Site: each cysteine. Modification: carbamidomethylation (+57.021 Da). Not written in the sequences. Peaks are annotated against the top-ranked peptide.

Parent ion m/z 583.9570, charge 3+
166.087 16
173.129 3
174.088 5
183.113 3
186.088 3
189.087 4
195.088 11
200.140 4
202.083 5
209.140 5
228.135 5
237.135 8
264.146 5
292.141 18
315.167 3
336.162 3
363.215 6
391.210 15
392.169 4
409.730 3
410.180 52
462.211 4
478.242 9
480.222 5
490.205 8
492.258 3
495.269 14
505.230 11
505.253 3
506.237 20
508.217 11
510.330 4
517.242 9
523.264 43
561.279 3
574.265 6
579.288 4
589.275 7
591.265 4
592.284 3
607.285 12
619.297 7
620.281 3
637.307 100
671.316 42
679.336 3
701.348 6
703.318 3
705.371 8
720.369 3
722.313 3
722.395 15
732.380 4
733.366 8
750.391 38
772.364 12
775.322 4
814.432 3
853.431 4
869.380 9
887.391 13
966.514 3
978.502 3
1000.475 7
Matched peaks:
m/z 166.087: y1
m/z 517.242: y4
m/z 574.265: y5
m/z 671.316: y6
m/z 336.162: y6(2+)
m/z 772.364: y7
m/z 887.391: y8
m/z 1000.475: y9
m/z 195.088: b2
m/z 410.180: b4
m/z 523.264: b5
m/z 637.307: b6
m/z 750.391: b7
m/z 978.502: b9
m/z 869.380: y8-H2O
m/z 392.169: b4-H2O
m/z 505.253: b5-H2O
m/z 506.237: b5-NH3
m/z 619.297: b6-H2O
m/z 620.281: b6-NH3
m/z 732.380: b7-H2O
m/z 733.366: b7-NH3
m/z 495.269: a5
m/z 722.395: a7
m/z 200.140: internal NI-CO
m/z 209.140: internal HV-CO
m/z 228.135: internal NI
m/z 237.135: internal HV
m/z 292.141: internal PGH
m/z 391.210: internal PGHV
Rank 1: HGTNINIIDTPGHVDF (99%)
Elemental formula: C77H116N22O25 | Theoretical neutral mass: 1748.8482 Da | Explained intensity: 75% | Bonds covered: 11 of 15 | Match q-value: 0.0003 | Protein: Elongation factor G, mitochondrial (gfm-1, Q9XV52) | Position in protein: 110-125 | Organism: Caenorhabditis elegans | Residues whose order the peaks leave open: H1-G2, T3-N4, H13-D15

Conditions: The specimen is from Caenorhabditis elegans. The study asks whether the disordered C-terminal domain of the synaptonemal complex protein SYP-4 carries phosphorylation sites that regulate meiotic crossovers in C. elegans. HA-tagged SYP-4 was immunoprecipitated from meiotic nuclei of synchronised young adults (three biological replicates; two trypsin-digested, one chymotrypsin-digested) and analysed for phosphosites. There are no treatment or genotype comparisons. Sample conditions: strain: syp-4::ha(ie29); gfp::cosa-1(meIs8); genotype: HA-tagged SYP-4, GFP-tagged COSA-1; material: meiotic nuclei from germline; time: young adult (48 hours after L1); medium: peptone-enriched nematode growth medium with E. coli OP50; treatment: bait: anti-HA antibody (SYP-4::HA); extract: anti-HA immunoprecipitation, in-gel digestion. Cleavage enzyme: chymotrypsin.